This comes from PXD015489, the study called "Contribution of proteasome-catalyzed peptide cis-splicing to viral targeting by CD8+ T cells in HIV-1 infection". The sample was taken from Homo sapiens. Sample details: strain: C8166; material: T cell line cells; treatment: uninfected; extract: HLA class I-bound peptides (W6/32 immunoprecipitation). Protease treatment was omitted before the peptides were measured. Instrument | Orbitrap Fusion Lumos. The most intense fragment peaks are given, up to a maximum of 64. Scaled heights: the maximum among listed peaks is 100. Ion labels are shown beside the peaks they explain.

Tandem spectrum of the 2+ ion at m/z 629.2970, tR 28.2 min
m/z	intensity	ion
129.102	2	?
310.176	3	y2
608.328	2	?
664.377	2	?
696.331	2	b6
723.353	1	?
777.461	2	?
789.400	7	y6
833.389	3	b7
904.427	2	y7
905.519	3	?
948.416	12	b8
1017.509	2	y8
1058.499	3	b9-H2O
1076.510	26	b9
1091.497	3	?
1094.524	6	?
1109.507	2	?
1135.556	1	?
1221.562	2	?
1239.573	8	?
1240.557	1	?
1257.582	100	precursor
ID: (-17.03)-QELDARHDKY
Assignment confidence: 0.99
Alternative assignments: none in contention
Mods: cyclisation to pyroglutamate on the N-terminus
Calculated mass: 1256.5786 Da
Error: +0.7 ppm
Backbone bonds with an ion: 7 of 9
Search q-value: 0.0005
Protein's organism: Homo sapiens
Neutral mass: 1256.579 Da
Stretches of unproven order: Q1-E2, A5-R6